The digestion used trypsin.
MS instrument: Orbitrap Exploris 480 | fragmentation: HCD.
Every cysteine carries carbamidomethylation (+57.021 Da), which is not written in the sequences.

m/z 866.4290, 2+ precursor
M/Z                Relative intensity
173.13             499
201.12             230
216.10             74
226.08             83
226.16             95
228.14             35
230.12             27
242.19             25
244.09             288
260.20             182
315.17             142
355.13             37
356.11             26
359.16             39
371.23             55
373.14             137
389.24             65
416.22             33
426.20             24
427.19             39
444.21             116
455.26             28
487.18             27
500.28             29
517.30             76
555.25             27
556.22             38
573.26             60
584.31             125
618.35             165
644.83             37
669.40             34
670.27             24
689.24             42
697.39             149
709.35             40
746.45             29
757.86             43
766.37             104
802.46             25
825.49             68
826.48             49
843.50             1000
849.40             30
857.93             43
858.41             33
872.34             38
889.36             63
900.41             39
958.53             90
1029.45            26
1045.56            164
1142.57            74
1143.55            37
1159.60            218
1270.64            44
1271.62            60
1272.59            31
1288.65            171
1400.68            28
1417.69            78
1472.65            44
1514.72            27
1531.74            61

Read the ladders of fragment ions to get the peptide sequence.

With a charge of 2+, the precursor at m/z 866.4290 amounts to 1730.843 Da as a neutral molecule.

For the y series, read from the C-terminus and start from water plus a proton (19.018):
y2 260.20: +241.18 = tentatively K + L/I, order unknown
y3 389.24: +129.04 = E
y4 517.30: +128.06 = Q
y5 618.35: +101.05 = T
y6 746.45: +128.10 = K
y7 843.50: +97.05 = P
y8 958.53: +115.03 = D
y9 1045.56: +87.03 = S
y10 1159.60: +114.04 = N
y11 1288.65: +129.05 = E
y12 1417.69: +129.04 = E
y13 1531.74: +114.05 = N
Delta (MH+ - last y): 200.11 = tentatively L/I + S, or T + V, order unknown

b series | from N-terminus | start H+ (1.007):
b2 201.12: +200.11 = tentatively L/I + S, or T + V, order unknown
b3 315.17: +114.05 = N
b4 444.21: +129.04 = E
b5 573.26: +129.05 = E
b(n) 889.36: +316.10 = a stretch of undetermined residues
b(n) 1472.65: +583.29 = a stretch of undetermined residues
Spacing between the final b ion and MH+ minus water: 241.19 = tentatively K + L/I, order unknown

So far the sequence reads [gap 200.11]NEENSDPKTQE[gap 241.18], with masses in place of the unread parts.

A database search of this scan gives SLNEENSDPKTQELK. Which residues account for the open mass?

Gap 200.11 -> SL (200.116)
Gap 241.18 -> LK (241.179)
Its calculated mass is 1730.832 Da, and the precursor gives 1730.843.

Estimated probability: 0.99
Explained peaks: 173.13 is a2 | 201.12 is b2 | 216.10 is int. NE-CO | 226.08 is int. NE-H2O | 226.16 is int. PK | 228.14 is int. LN | 230.12 is int. TQ | 242.19 is y2-H2O | 244.09 is int. NE | 260.20 is y2 | 315.17 is b3 | 355.13 is int. NEE-H2O | 359.16 is int. TQE | 371.23 is y3-H2O | 373.14 is int. NEE | 389.24 is y3 | 416.22 is a4 | 426.20 is b4-H2O | 427.19 is b4-NH3 | 444.21 is b4 | 455.26 is int. PKTQ | 487.18 is int. NEEN | 500.28 is y4-NH3 | 517.30 is y4 | 555.25 is b5-H2O | 573.26 is b5 | 584.31 is int. PKTQE | 618.35 is y5 | 644.83 is y11++ | 670.27 is b6-NH3 | 697.39 is int. PKTQEL | 709.35 is y12++ | 746.45 is y6 | 757.86 is y13-NH3++ | 766.37 is y13++ | 825.49 is y7-H2O | 843.50 is y7 | 872.34 is b8-NH3 | 889.36 is b8 | 958.53 is y8 | 1045.56 is y9 | 1142.57 is y10-NH3 | 1159.60 is y10 | 1270.64 is y11-H2O | 1271.62 is y11-NH3 | 1288.65 is y11 | 1417.69 is y12 | 1472.65 is b13 | 1531.74 is y13